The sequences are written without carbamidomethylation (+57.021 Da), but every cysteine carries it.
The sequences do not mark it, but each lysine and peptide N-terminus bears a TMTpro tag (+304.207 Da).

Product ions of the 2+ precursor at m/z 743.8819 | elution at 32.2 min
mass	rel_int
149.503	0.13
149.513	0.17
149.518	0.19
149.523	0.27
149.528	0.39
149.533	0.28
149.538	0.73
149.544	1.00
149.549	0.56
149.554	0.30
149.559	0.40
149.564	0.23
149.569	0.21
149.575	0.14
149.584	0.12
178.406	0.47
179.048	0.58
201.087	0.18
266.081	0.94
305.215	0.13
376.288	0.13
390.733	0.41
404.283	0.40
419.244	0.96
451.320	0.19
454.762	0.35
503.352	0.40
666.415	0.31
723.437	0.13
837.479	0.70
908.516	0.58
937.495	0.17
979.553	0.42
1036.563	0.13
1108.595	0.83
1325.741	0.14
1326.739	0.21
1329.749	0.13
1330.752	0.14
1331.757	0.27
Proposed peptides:
* VVYGGGAAEISC: 0.99
Mods: only the fixed ones; Precursor error: +2.3 ppm; Explained intensity: 38%; Organism: Homo sapiens; Precursor neutral mass: 1485.749 Da; Specificity: one end was not made by the enzyme; Residues whose order the peaks leave open: none
Identified fragments: y(1) 179.048, y(2) 266.081, intact tag 305.215, a(1) 376.288, b(1) 404.283, b(2) 503.352, b(3) 666.415, b(4) 723.437, b(6) 837.479, b(7) 908.516, b(8) 979.553, b(9) 1108.595

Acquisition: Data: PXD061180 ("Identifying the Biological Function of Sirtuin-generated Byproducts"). Organism of origin: Homo sapiens. Sample conditions: strain: HCT116; material: cell lysate; extract: soluble fraction after 48-58 °C heat gradient; multiplexed treatments: water control, O-acetyl-ADP-ribose, ADP-ribose, nicotinamide, NAD, AMP (1 mM each). Protein digestion was performed with trypsin. Spectra from Orbitrap Fusion Lumos, fragmentation method HCD.